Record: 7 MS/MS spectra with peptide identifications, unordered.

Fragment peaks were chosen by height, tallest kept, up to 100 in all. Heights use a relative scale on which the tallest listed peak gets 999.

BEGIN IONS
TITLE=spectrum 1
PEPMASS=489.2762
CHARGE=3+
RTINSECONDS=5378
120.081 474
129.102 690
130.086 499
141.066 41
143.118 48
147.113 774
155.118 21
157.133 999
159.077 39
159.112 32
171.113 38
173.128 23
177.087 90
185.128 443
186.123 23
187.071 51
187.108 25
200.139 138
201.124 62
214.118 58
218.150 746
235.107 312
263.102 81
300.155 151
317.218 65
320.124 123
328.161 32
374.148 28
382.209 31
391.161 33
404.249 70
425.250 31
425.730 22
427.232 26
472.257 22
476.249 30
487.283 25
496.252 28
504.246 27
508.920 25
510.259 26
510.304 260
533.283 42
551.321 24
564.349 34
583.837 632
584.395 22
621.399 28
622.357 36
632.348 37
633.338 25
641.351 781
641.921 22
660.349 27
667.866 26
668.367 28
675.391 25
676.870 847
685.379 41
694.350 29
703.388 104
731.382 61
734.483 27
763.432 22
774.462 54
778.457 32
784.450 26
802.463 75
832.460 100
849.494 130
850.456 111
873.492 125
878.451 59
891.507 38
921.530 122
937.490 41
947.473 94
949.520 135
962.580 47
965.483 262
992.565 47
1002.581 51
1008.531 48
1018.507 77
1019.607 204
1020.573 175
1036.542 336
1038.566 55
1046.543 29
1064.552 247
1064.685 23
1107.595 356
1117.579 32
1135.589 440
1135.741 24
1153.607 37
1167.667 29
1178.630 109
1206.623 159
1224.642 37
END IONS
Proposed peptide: LADFGLARAFSVAK [0.99]
Elemental formula: C68H108N18O18
Error: -1.4 ppm
Cleavages seen: 13 of 13
What each peak is: immonium F = 120.081 | y1-H2O+ = 129.102 | y1-NH3+ = 130.086 | GL-CO internal = 143.118 | y1+ = 147.113 | a2+ = 157.133 | AD-CO internal = 159.077 | y3++ = 159.112 | GL internal = 171.113 | b2+ = 185.128 | AD internal = 187.071 | SV internal = 187.108 | y2-H2O+ = 200.139 | y2-NH3+ = 201.124 | y2+ = 218.150 | FS internal = 235.107 | DF internal = 263.102 | b3+ = 300.155 | y3+ = 317.218 | DFG internal = 320.124 | ADFG internal = 391.161 | y4+ = 404.249 | y8++ = 425.250 | a5+ = 476.249 | b5+ = 504.246 | y10++ = 510.304 | y5+ = 551.321 | y11++ = 583.837 | y6+ = 622.357 | y12-H2O++ = 632.348 | y12++ = 641.351 | y13-H2O++ = 667.866 | y13-H2O++ isotope = 668.367 | y13++ = 676.870 | y7+ = 778.457 | y8-NH3+ = 832.460 | y8+ = 849.494 | y9+ = 962.580 | y10-NH3+ = 1002.581 | y10+ = 1019.607

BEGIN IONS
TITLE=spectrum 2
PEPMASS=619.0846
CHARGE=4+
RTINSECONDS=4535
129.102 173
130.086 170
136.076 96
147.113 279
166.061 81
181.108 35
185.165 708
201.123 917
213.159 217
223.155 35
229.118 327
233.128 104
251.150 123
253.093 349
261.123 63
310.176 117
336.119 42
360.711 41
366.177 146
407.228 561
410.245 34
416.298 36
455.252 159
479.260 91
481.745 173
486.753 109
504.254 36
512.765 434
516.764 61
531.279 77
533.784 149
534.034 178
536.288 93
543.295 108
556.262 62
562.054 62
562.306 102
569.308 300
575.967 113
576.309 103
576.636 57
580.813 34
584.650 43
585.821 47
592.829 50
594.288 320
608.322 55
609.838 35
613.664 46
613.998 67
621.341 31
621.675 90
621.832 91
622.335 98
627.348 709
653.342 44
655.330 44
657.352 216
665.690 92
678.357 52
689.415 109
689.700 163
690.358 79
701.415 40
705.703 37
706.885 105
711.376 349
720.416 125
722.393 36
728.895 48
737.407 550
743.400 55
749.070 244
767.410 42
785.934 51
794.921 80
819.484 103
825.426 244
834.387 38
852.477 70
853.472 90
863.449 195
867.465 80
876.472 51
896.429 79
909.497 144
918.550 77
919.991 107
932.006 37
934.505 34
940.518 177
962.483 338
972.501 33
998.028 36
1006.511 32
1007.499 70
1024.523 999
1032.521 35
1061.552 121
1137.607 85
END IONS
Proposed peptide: DIIHDPGRGAPLAVVHFRDPYK [0.99]
Elemental formula: C113H173N33O30
Error: +2.7 ppm
Cleavages seen: 14 of 21
What each peak is: y1-H2O+ = 129.102 | y1-NH3+ = 130.086 | immonium Y = 136.076 | y1+ = 147.113 | a2+ = 201.123 | IH-CO internal = 223.155 | b2+ = 229.118 | PY-CO internal = 233.128 | IH internal = 251.150 | HD internal = 253.093 | PY internal = 261.123 | y2+ = 310.176 | IHD internal = 366.177 | y3+ = 407.228 | b4+ = 479.260 | y7++ = 481.745 | b10++ = 516.764 | y8++ = 531.279 | y19++++ = 533.784 | y19++++ isotope = 534.034 | HFRD internal = 556.262 | y20++++ = 562.054 | y20++++ isotope = 562.306 | y9++ = 580.813 | b5+ = 594.288 | b12++ = 621.832 | b12++ isotope = 622.335 | y17+++ = 627.348 | b13++ = 657.352 | y18+++ = 665.690 | y5+ = 678.357 | b19+++ = 689.700 | b14++ = 706.885 | y19+++ = 711.376 | y20+++ = 749.070 | y6+ = 825.426 | y17-NH3++ = 932.006 | y17++ = 940.518 | y7+ = 962.483 | y18++ = 998.028 | b10+ = 1032.521 | y8+ = 1061.552

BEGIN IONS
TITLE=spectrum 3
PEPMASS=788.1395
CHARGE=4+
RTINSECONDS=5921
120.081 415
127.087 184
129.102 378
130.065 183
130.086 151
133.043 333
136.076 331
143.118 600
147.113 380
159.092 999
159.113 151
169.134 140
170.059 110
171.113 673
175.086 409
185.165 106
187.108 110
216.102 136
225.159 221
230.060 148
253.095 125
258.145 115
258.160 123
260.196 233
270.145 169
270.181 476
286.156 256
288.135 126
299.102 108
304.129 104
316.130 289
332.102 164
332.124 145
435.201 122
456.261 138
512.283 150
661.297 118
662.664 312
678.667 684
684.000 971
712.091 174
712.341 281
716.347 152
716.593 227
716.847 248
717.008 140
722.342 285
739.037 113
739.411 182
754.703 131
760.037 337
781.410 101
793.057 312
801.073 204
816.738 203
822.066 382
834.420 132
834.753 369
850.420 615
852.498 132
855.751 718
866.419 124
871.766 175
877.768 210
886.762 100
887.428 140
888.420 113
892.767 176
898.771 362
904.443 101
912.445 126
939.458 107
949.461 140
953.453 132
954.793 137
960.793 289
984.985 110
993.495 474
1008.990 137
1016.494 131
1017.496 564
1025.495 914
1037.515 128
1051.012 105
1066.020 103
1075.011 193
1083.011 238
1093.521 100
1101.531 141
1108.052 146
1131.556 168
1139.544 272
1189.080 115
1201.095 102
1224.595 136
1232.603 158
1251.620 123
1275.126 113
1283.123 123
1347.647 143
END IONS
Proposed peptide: GLVWETSVLDPEEGIRFRGM[Oxidation]SIPEC[Carbamidomethyl]QK [0.99]
Elemental formula: C137H217N37O44S2
Error: -1.0 ppm
Cleavages seen: 13 of 26
What each peak is: immonium F = 120.081 | y1-H2O+ = 129.102 | y1-NH3+ = 130.086 | immonium C(cam) = 133.043 | a2+ = 143.118 | y1+ = 147.113 | immonium W = 159.092 | SV-CO internal = 159.113 | b2+ = 171.113 | SV internal = 187.108 | y2-NH3+ = 258.145 | VW-CO internal = 258.160 | b3+ = 270.181 | VW internal = 286.156 | WE-CO internal = 288.135 | WE internal = 316.130 | y3+ = 435.201 | b4+ = 456.261 | y5+ = 661.297 | y17+++ = 684.000 | y18+++ = 722.342 | y19+++ = 760.037 | y20+++ = 793.057 | y21+++ = 822.066 | y22+++ = 855.751 | y23+++ = 898.771 | y15++ = 912.445 | y24+++ = 960.793 | y17-CH4SO++ = 993.495 | y17-H2O++ = 1016.494 | y17++ = 1025.495 | y18-CH4SO++ = 1051.012 | y18++ = 1083.011 | y19++ = 1139.544 | y20++ = 1189.080 | y21++ = 1232.603 | y22++ = 1283.123 | y23++ = 1347.647

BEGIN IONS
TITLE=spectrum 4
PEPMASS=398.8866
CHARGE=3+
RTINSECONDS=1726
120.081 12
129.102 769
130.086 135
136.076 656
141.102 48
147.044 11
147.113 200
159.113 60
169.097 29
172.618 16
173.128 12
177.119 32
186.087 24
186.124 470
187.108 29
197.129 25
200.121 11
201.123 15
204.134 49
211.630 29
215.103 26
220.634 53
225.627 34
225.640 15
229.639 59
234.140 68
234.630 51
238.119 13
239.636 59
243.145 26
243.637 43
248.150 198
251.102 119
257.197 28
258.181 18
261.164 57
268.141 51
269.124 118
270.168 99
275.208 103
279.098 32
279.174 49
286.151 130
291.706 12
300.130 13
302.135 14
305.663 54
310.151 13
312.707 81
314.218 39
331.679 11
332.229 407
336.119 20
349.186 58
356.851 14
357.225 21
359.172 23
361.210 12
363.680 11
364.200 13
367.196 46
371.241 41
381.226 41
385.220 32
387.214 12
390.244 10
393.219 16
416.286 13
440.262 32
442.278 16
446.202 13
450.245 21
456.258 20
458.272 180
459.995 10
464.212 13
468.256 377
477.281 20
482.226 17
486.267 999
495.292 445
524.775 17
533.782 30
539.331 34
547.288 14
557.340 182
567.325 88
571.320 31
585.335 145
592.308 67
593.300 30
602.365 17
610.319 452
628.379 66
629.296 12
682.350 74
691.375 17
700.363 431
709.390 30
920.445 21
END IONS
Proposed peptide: ERLSVDYGKK [0.99]
Elemental formula: C52H87N15O17
Error: -2.1 ppm
Cleavages seen: 8 of 9
What each peak is: y1-H2O+ = 129.102 | y1-NH3+ = 130.086 | immonium Y = 136.076 | y1+ = 147.113 | SV-CO internal = 159.113 | SV-H2O internal = 169.097 | LS-CO internal = 173.128 | GK internal = 186.124 | SV internal = 187.108 | b3++ = 200.121 | LS internal = 201.123 | VD internal = 215.103 | b4-H2O++ = 234.630 | y4-NH3++ = 239.636 | b4++ = 243.637 | y4++ = 248.150 | DY-CO internal = 251.102 | y2-H2O+ = 257.197 | y2-NH3+ = 258.181 | b2-H2O+ = 268.141 | b2-NH3+ = 269.124 | y2+ = 275.208 | DY internal = 279.098 | b2+ = 286.151 | SVD internal = 302.135 | y5++ = 305.663 | y3-H2O+ = 314.218 | y3+ = 332.229 | DYG internal = 336.119 | YGK internal = 349.186 | RLS internal = 357.225 | a3+ = 371.241 | b3-H2O+ = 381.226 | a4+ = 458.272 | DYGK internal = 464.212 | b4-H2O+ = 468.256 | y4-H2O+ = 477.281 | b4+ = 486.267 | y4+ = 495.292 | b9++ = 524.775 | a5+ = 557.340 | b5-H2O+ = 567.325 | b5+ = 585.335 | y5-H2O+ = 592.308 | y5+ = 610.319 | b6-H2O+ = 682.350 | y6-H2O+ = 691.375 | b6+ = 700.363 | y6+ = 709.390 | b8+ = 920.445

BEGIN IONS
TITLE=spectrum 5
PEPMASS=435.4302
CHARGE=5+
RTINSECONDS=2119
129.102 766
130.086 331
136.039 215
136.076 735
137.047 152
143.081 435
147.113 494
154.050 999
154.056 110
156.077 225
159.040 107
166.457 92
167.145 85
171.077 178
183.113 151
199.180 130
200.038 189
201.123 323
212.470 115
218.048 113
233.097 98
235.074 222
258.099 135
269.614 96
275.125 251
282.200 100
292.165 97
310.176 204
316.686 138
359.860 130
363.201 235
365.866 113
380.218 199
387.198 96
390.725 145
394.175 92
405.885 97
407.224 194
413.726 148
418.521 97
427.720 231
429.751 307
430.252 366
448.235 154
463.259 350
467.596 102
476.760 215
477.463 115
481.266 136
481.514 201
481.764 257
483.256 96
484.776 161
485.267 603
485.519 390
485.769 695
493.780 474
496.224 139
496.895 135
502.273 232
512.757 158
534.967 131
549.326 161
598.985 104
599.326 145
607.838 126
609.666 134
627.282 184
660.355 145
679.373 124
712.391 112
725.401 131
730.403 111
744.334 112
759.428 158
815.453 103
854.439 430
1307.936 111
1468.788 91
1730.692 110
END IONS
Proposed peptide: SM[Oxidation]PIRKDDEVQVVRGHYK [0.90]
Elemental formula: C93H153N29O29S
Error: +1.7 ppm
Cleavages seen: 8 of 17
What each peak is: y1-H2O+ = 129.102 | y1-NH3+ = 130.086 | immonium Y = 136.076 | y1+ = 147.113 | b2-CH4SO+ = 171.077 | b2+ = 235.074 | y2-H2O+ = 292.165 | y2+ = 310.176 | y6++ = 380.218 | y7++ = 429.751 | y8-NH3++ = 485.267 | y8-NH3++ isotope = 485.769 | y8++ = 493.780 | y10-NH3++ = 599.326 | y10++ = 607.838 | y5+ = 660.355 | y6+ = 759.428

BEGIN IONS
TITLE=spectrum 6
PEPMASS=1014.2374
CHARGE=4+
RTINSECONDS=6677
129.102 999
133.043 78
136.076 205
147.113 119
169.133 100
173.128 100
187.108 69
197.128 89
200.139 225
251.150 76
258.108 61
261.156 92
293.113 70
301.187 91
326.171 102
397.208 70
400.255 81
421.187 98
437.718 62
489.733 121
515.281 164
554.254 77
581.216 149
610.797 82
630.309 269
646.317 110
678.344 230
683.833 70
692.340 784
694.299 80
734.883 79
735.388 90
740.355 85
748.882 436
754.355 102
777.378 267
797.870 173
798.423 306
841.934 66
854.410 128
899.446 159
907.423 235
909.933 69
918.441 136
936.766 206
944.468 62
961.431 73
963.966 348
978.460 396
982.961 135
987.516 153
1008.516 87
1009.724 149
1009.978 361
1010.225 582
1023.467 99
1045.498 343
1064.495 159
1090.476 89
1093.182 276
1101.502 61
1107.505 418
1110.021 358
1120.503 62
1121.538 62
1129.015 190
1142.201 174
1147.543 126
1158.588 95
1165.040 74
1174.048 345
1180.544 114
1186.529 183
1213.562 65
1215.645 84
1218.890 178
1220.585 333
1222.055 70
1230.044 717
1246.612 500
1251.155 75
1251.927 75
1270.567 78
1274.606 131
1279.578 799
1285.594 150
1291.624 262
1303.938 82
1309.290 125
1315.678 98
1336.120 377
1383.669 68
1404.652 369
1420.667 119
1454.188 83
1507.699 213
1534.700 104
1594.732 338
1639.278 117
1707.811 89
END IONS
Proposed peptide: KATVDDFPLC[Carbamidomethyl]VHLVSDEYEQLSSEALEAGRIC[Carbamidomethyl]C[Carbamidomethyl]NK [0.90]
Elemental formula: C172H273N47O60S3
Error: +7.1 ppm
Cleavages seen: 32 of 34
What each peak is: y1-H2O+ = 129.102 | immonium C(cam) = 133.043 | immonium Y = 136.076 | y1+ = 147.113 | VS internal = 187.108 | b2+ = 200.139 | HL internal = 251.150 | EQ internal = 258.108 | y2+ = 261.156 | EY internal = 293.113 | b3+ = 301.187 | b4+ = 400.255 | y3+ = 421.187 | b8++ = 437.718 | y8++ = 489.733 | b5+ = 515.281 | y9++ = 554.254 | y4+ = 581.216 | y10++ = 610.797 | b6+ = 630.309 | y11++ = 646.317 | b12-NH3++ = 683.833 | b12++ = 692.340 | y5+ = 694.299 | b19+++ = 740.355 | b13++ = 748.882 | y13++ = 754.355 | b7+ = 777.378 | y14++ = 797.870 | b14++ = 798.423 | b15++ = 841.934 | y15++ = 854.410 | b16++ = 899.446 | y7+ = 907.423 | y16-NH3++ = 909.933 | y16++ = 918.441 | y24+++ = 936.766 | y8-NH3+ = 961.431 | b17++ = 963.966 | y8+ = 978.460 | y17++ = 982.961 | b9+ = 987.516 | precursor-H2O++++ = 1009.724 | precursor-NH3++++ = 1009.978 | precursor-NH3++++ isotope = 1010.225 | b18++ = 1045.498 | y18++ = 1064.495 | y9-NH3+ = 1090.476 | y28+++ = 1093.182 | b19-NH3++ = 1101.502 | y9+ = 1107.505 | b19++ = 1110.021 | y19-NH3++ = 1120.503 | y19++ = 1129.015 | y29+++ = 1142.201 | b10+ = 1147.543 | b20-H2O++ = 1165.040 | b20++ = 1174.048 | y30+++ = 1180.544 | y20++ = 1186.529 | y31+++ = 1218.890 | y10+ = 1220.585 | y21++ = 1230.044 | b11+ = 1246.612 | y22-H2O++ = 1270.567 | y11-NH3+ = 1274.606 | y22++ = 1279.578 | y33+++ = 1285.594 | y11+ = 1291.624 | y23++ = 1336.120 | b12+ = 1383.669 | y24++ = 1404.652 | y12+ = 1420.667 | y25++ = 1454.188 | y13+ = 1507.699 | y14+ = 1594.732 | y28++ = 1639.278 | y15+ = 1707.811

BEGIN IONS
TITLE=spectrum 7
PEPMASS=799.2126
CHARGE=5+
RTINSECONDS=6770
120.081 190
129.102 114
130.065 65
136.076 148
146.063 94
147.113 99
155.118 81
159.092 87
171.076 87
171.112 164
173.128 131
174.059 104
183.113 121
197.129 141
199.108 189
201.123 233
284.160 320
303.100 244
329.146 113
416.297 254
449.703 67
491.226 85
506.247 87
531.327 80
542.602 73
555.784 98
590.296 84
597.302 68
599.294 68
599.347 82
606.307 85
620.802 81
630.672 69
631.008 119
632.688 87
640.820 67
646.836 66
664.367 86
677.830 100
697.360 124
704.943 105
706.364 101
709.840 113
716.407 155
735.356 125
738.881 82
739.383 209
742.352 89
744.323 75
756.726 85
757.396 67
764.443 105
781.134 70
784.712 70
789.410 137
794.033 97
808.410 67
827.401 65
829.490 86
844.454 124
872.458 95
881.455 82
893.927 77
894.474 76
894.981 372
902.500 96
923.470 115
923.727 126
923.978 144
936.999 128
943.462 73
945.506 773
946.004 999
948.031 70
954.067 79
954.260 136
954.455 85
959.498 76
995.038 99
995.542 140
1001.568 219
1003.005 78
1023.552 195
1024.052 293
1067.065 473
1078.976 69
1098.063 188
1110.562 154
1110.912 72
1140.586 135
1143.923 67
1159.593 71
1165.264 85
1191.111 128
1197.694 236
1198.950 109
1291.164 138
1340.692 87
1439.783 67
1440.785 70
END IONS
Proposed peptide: LSTPTYGDLNHLVSLTM[Oxidation]SGVTTC[Carbamidomethyl]LRFPGQLNADLRK [0.99]
Elemental formula: C173H283N49O55S2
Error: -0.7 ppm
Cleavages seen: 17 of 35
What each peak is: immonium F = 120.081 | y1-H2O+ = 129.102 | immonium Y = 136.076 | y1+ = 147.113 | a2+ = 173.128 | b2-H2O+ = 183.113 | b2+ = 201.123 | b3-H2O+ = 284.160 | y3+ = 416.297 | y4+ = 531.327 | y16+++ = 630.672 | y16+++ isotope = 631.008 | b13-H2O++ = 697.360 | b13++ = 706.364 | y6+ = 716.407 | y13++ = 764.443 | y7+ = 829.490 | y14++ = 844.454 | y15++ = 894.981 | y16-NH3++ = 936.999 | y16++ = 945.506 | y16++ isotope = 946.004 | y17++ = 995.038 | y17++ isotope = 995.542 | y18++ = 1023.552 | y18++ isotope = 1024.052 | y19++ = 1067.065 | y20++ = 1140.586 | y21++ = 1191.111 | y23++ = 1291.164 | y24++ = 1340.692

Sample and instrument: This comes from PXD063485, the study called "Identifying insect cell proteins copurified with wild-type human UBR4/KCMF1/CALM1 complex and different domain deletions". Biological source: Trichoplusia ni. Recorded for this sample: strain: High Five cells; material: purified recombinant human UBR4/KCMF1/CALM1 complex with copurified insect proteins; extract: HisTrap affinity and size-exclusion purification. Proteolytic enzyme: trypsin. Fragmentation: HCD; instrument: Orbitrap Exploris 480.